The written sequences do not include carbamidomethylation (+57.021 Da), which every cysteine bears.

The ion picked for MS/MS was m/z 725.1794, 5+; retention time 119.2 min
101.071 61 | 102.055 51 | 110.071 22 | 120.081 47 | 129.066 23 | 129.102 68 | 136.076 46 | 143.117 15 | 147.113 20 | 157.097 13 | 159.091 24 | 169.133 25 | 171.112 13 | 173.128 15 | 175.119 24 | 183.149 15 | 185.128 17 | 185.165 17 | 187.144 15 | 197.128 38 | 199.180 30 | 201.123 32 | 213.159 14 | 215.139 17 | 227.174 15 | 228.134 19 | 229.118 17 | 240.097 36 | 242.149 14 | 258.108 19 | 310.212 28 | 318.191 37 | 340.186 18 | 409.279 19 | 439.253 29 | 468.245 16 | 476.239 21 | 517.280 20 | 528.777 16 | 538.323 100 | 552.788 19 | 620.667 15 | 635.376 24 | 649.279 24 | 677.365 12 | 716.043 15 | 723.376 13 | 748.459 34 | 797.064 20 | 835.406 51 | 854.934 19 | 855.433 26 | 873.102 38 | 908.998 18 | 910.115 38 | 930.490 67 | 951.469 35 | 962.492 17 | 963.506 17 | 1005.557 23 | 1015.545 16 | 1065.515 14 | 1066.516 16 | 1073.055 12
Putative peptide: PVIVEPLEQLDDEDGLPEKLAQKNPMYQKER (confidence 90%)
Modifications: none; Chemical formula: C159H257N41O53S; Matched intensity: 64%; Protein's organism: Homo sapiens; Neutral mass: 3620.861 Da; Order not fixed by the main ion series: P1-V2, E8-Q9, D12-E13, G15-L16, P17-K23, P25-M26, Y27-E30
What each peak is: 538.323 = b5 | 930.490 = y15^2+ | 101.071 = imm(Q) | 835.406 = y21^3+ | 102.055 = imm(E) | 136.076 = imm(Y) | 873.102 = y22^3+ | 197.128 = b2 | 240.097 = internal-EQ-18 | 951.469 = y7 | 748.459 = b7 | 201.123 = internal-VE-28 | 439.253 = internal-IVEP | 310.212 = b3 | 169.133 = a2 | 175.119 = y1 | 635.376 = b6 | 1005.557 = b9 | 476.239 = y7^2+ | 797.064 = y20^3+ | 409.279 = b4 | 258.108 = internal-EQ | 340.186 = internal-EPL | 185.165 = internal-VI-28 | 229.118 = internal-VE | 185.128 = internal-LA | 1015.545 = y17^2+ | 468.245 = internal-PLEQ | 1066.516 = y8 M+1 | 143.117 = internal-GL-28 | 620.667 = y15^3+ | 1065.515 = y8 | 213.159 = internal-VI | 242.149 = internal-QL | 171.112 = internal-GL | 723.376 = y5 | 677.365 = y17^3+ | 1073.055 = y18^2+

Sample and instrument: The analysed material came from Homo sapiens. The proteins underwent trypsin digestion. Fragmented by HCD.